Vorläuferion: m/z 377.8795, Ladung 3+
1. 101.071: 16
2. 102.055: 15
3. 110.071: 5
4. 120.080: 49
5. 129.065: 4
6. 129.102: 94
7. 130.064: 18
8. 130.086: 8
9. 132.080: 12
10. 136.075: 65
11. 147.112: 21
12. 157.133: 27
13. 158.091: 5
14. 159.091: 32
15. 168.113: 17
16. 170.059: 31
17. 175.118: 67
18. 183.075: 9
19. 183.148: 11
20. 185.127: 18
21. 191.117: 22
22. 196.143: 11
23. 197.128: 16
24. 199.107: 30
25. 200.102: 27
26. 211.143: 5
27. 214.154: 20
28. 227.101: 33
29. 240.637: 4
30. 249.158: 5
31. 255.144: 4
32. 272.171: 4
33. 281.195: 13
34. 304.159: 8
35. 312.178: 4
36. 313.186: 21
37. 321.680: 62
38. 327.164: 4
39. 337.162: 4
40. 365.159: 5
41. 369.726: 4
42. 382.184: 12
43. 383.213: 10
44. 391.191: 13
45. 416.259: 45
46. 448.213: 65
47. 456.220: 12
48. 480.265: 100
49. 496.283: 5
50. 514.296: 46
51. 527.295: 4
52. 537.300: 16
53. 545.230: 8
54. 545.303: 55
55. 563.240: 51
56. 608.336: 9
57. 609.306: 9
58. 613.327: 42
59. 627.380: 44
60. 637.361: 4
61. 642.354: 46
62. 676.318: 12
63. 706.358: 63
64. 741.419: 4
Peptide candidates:
1. LAQLPEPAHR	confident
Mods: none
Formula: C50H82N16O14
Explained intensity: 24%
Bond coverage: 8 of 9
Source protein: Phospholipid/glycerol acyltransferase domain-containing protein (VC_A0921, Q9KL28)
Residues: 349-358
Precursor neutral mass: 1130.617 Da
Stretches of unproven order: L1-A2
Marked peaks: 101.071 imm(Q), 102.055 imm(E), 110.071 imm(H), 157.133 a2, 158.091 y1-NH3, 175.118 y1, 185.127 b2, 240.637 y4^2, 312.178 y2, 313.186 b3, 383.213 y3, 480.265 y4, 609.306 y5, 706.358 y6

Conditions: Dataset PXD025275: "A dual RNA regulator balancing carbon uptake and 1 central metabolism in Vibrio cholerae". The sample material stems from Vibrio cholerae O1 biovar El Tor str. N16961. Sample details: material: cell lysate immunoprecipitate; genotype: wild type with SPA-tagged vcdP over-expression plasmid; treatment: anti-FLAG pull-down; medium: LB; time: mid-log phase. Digested with trypsin. Instrument = Q Exactive Plus; fragmentation = HCD.